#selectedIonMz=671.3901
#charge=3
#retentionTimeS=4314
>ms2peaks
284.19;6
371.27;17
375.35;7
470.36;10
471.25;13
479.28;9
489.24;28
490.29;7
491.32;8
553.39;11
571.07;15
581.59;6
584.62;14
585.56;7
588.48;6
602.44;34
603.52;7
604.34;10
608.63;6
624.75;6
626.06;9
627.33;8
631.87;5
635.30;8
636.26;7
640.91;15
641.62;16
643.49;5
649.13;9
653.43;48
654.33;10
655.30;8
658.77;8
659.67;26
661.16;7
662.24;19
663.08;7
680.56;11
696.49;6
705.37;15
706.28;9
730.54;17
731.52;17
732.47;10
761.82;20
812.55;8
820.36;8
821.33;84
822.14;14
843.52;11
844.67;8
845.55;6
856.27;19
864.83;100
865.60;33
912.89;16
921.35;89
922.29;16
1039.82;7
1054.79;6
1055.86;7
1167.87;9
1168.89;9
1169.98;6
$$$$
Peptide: GLLSPLVNLFILQ(+0.98)LNNNK picked at isotope +1 (confidence 70%)
Precursor neutral mass: 2011.148 Da (M+1 peak)
Peak annotations:
ion	m/z
b(3)	284.19
b(4)	371.27
y(3)	375.35
y(4)-18	471.25
y(4)	489.24
y(4) M+1	490.29
b(6)	581.59
b(11)^2+	584.62
y(5)	602.44
y(5) M+1	603.52
b(12)^2+	640.91
b(7)	680.56
b(13)-18^2+	696.49
y(6)	731.52
y(6) M+1	732.47
y(14)^2+	821.33
y(15)^2+	864.83
y(16)^2+	921.35
b(10)	1054.79
b(11)	1167.87

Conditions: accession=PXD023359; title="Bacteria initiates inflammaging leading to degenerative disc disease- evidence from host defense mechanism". The sample comes from Homo sapiens. Experimental condition: clinical group: normal disc. Digestion enzyme: trypsin. Spectra were acquired by CID fragmentation; the instrument was LTQ Orbitrap Velos. Fragment masses are of low resolution, good to about 0.5 m/z.